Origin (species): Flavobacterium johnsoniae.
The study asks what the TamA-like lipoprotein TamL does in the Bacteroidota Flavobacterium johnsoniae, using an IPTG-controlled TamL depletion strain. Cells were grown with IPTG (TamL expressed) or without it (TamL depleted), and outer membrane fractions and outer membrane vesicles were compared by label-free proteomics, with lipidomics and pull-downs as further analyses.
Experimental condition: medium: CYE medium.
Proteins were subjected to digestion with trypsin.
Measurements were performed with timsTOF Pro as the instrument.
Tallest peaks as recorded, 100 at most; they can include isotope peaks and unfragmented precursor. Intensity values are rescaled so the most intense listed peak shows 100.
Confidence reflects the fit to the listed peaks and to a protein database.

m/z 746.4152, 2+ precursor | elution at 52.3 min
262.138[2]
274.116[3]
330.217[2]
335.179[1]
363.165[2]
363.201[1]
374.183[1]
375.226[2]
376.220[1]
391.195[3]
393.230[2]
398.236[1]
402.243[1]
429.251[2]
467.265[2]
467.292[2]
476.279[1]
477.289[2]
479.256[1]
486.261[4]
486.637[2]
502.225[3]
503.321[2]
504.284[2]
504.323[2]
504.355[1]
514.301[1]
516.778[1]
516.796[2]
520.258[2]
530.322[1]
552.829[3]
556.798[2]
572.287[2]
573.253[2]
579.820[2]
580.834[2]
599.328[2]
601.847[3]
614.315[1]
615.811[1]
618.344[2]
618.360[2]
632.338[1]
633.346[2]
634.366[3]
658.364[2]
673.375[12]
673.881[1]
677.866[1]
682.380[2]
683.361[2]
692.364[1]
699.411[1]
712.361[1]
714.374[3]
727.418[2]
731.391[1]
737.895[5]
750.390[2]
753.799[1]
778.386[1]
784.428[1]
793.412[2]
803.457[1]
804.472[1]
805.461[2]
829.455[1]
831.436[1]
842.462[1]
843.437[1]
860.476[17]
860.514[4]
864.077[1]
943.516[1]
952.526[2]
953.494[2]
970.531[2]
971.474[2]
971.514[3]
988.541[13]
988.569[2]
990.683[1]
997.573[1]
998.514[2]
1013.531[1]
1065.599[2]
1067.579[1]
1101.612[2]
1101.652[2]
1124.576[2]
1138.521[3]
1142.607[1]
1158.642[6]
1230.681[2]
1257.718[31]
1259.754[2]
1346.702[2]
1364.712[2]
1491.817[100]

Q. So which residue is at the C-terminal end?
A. Lysine, symbol K.

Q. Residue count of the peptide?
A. The peptide is 14 residues long.

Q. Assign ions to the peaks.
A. 262.138 y2+ +DK, 375.226 y3+ +I, 503.321 y4+ +K, 803.457 y7+ +SVN, 860.476 y8+ +G, 988.541 y9+ +Q, 1101.612 y10+ +L, 1158.642 y11+ +G, 579.820 y11++, 1257.718 y12+ +V, 391.195 b4+, 504.284 b5+ +L, 632.338 b6+ +Q, 1230.681 b12+, 699.411 y6-NH3+, 393.230 y7-H2O++, 842.462 y8-H2O+, 843.437 y8-NH3+, 970.531 y9-H2O+, 971.514 y9-NH3+, 486.261 y9-NH3++, 971.474 b10-H2O+, 363.201 a4+, 737.895 precursor-NH3++, 1491.817 precursor+, 398.236 int. VGLQ

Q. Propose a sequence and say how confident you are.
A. FSVGLQGSVNKIDK
Conf.: 0.99

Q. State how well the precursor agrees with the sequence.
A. The error is +4.4 ppm relative to the theoretical m/z of 746.4119.

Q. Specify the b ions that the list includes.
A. b4, b5, b6 and b12.

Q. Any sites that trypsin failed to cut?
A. The count is 1, after K11.